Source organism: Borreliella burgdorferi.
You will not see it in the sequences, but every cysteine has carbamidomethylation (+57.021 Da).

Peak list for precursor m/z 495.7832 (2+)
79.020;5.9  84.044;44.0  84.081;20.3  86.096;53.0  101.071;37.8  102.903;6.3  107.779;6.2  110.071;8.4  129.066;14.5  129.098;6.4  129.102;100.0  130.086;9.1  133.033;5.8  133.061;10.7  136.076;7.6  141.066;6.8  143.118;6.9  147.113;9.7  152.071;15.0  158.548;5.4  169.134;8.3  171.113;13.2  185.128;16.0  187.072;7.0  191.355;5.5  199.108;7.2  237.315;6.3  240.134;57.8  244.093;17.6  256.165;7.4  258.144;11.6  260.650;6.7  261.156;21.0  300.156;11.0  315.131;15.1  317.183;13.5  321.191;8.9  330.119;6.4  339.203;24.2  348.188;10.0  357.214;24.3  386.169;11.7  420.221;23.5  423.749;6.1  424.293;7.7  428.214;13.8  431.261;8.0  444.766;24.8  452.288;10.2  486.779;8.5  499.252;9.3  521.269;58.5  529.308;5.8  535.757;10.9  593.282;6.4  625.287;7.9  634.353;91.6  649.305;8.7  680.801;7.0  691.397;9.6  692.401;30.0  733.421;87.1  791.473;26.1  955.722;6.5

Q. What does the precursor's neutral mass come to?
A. 989.552 Da, which is the difference m/z − 1.00728 multiplied by 2.

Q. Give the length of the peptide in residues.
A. 8 residues.

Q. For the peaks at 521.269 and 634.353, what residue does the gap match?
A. Peak-to-peak difference 113.084; matches leucine or isoleucine (L/I), residue mass 113.084.

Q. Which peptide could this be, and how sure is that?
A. [+42.0106]-SKVLATW[+15.9949]K [99%]

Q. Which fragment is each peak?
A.
K-NH3 immonium	84.08
L/I immonium	86.10
y1-H2O	129.10
y1-NH3	130.09
y1	147.11
b2-H2O	240.13
b2	258.14
b3-H2O	339.20
b3	357.21
y7++	431.26
b4-H2O	452.29
precursor-H2O++	486.78
y4	521.27
y5	634.35
y6	733.42

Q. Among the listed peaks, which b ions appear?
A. b2 and b3.

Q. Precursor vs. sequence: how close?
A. Using the theoretical m/z of 495.7846, one obtains an error of -2.8 ppm.